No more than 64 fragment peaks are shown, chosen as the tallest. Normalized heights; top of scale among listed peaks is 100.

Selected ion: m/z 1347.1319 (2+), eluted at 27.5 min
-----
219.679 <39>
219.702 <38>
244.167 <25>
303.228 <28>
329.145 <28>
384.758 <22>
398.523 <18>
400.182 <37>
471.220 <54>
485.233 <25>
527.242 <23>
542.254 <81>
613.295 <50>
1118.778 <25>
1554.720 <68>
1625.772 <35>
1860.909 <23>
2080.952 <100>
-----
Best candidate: (+57.02)-AAEAAAAPAESAAPAAGEEPSKEEGEPK [0.40]
Measured neutral mass: 2692.249 Da
Fragment matches: 2080.952: y_21, 542.254: b_6, 1554.720: y_15, 471.220: b_5, 613.295: b_7, 400.182: b_4, 1625.772: y_16, 329.145: b_3, 244.167: y_2, 527.242: internal PAESAA

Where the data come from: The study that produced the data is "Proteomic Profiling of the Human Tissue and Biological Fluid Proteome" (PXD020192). The sample was prepared from Homo sapiens. Label-free LC-MS/MS profiling of the normal human proteome across histologically normal tissues and organs collected at autopsy, combined with biological fluid data from healthy individuals. Tissues were pooled by tissue type and processed in duplicate; the runs here cover two brain regions. The sample: material: frontal cortex; clinical group: normal. Cleavage enzyme: trypsin. The spectra come from Q Exactive HF, and fragmentation was by HCD.